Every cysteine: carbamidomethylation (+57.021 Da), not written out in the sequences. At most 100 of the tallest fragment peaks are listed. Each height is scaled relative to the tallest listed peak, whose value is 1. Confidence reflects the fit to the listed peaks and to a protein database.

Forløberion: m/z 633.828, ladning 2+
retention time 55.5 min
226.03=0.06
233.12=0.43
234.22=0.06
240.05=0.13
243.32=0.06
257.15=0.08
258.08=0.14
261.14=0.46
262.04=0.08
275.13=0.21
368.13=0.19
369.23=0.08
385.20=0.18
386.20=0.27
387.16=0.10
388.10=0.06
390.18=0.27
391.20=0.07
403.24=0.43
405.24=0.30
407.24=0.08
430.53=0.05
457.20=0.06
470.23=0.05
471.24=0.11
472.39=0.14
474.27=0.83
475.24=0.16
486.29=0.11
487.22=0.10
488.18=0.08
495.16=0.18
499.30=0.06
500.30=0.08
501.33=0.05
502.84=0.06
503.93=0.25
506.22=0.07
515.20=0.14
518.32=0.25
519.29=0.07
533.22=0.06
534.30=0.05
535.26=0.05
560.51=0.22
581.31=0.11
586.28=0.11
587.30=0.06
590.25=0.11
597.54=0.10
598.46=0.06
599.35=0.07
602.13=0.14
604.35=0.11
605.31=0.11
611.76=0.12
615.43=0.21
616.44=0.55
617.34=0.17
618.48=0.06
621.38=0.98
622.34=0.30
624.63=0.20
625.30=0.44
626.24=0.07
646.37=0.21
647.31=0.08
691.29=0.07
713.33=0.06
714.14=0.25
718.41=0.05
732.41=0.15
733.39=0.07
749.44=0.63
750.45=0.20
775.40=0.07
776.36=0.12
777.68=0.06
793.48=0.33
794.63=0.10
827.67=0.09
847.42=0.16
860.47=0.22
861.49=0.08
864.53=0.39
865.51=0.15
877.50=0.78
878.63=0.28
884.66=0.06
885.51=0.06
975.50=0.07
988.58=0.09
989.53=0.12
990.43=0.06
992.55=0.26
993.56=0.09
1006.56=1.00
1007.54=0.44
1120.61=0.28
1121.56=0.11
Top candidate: FLEQQFAQQK
Confidence: 99%
Competing matches: none
PTMs: none
Chemical formula: C58H87N15O17
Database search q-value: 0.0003
Protein's organism: Thermaerobacillus caldiproteolyticus
Observed mass: 1265.641 Da
Residues whose order the peaks leave open: none
Assignments: 1006.56 -> y8; 621.38 -> y5; 474.27 -> y4; 877.50 -> y7; 749.44 -> y6; 261.14 -> b2; 625.30 -> parent-H2O²⁺; 1007.54 -> y8+i; 403.24 -> y3; 233.12 -> a2; 864.53 -> b7; 793.48 -> b6; 622.34 -> y5+i; 878.63 -> y7+i; 1120.61 -> b9; 390.18 -> b3; 992.55 -> b8; 503.93 -> y8²⁺; 518.32 -> b4; 560.51 -> y9²⁺; 860.47 -> y7-NH3; 646.37 -> b5; 275.13 -> y2; 750.45 -> y6+i; 385.20 -> y3-H2O; 475.24 -> y4+i; 847.42 -> b7-NH3; 865.51 -> b7+i; 732.41 -> y6-NH3; 989.53 -> y8-NH3; 776.36 -> b6-NH3; 604.35 -> y5-NH3; 1121.56 -> b9+i; 794.63 -> b6+i; 993.56 -> b8+i; 988.58 -> y8-H2O; 257.15 -> y2-H2O; 500.30 -> b4-H2O; 647.31 -> b5+i; 861.49 -> y7-NH3+i; 519.29 -> b4+i; 733.39 -> y6-NH3+i; 775.40 -> b6-H2O; 391.20 -> b3+i; 975.50 -> b8-NH3; 243.32 -> b2-H2O; 457.20 -> y4-NH3; 990.43 -> y8-NH3+i

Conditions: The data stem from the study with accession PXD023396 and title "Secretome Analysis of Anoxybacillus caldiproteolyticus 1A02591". Sampled organism(s): Thermaerobacillus caldiproteolyticus. Sample conditions: strain: 1A02591; material: culture supernatant (secretome); medium: casein medium (0.3% casein, 0.2% yeast extract, artificial seawater, pH 7.5); time: 12 h growth at 55°C; extract: TCA/acetone precipitated proteins, trypsin digest; genome: JAEILW000000000. enzyme=trypsin. Spectra were recorded on LTQ Orbitrap Elite using CID fragmentation. Low-resolution MS/MS; allow 0.5 m/z on fragment masses.